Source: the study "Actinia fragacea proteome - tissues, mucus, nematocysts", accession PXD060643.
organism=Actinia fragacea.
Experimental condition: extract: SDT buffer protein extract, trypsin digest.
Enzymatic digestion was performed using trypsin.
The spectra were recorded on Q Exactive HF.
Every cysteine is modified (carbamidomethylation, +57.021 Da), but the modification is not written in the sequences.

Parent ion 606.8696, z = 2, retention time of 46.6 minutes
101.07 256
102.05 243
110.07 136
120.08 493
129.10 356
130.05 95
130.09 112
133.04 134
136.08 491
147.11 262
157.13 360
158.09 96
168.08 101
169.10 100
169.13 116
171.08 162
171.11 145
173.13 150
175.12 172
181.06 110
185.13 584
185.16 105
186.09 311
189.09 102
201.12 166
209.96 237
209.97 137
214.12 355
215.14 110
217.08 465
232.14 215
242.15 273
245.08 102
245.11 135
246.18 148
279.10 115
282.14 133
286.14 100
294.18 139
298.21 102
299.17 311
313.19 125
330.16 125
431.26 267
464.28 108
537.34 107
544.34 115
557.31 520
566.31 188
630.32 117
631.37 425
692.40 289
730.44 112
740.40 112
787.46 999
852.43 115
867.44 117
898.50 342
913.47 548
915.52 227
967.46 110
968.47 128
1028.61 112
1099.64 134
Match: IALQGVSLGQVK, probability 0.99
Modifications: none | Formula: C54H97N15O16 | Error: +0.7 ppm | Bond coverage: 10 of 11 | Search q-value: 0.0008 | Source protein: Uncharacterized protein LOC116289133 (LOC116289133, A0A6P8H652) | Protein positions: 735-746 | Residues the ladder does not order: G9-Q10
Labelled peaks: y8 787.46 | b2 185.13 | y6 631.37 | a2 157.13 | y1-H2O 129.10 | y9-NH3 898.50 | int(LQG) 299.17 | y4 431.26 | y1 147.11 | immonium Q 101.07 | y9 915.52 | y2 246.18 | y11 1099.64 | int(ALQ) 313.19 | y5 544.34 | y1-NH3 130.09 | y7 730.44 | y10 1028.61 | b3 298.21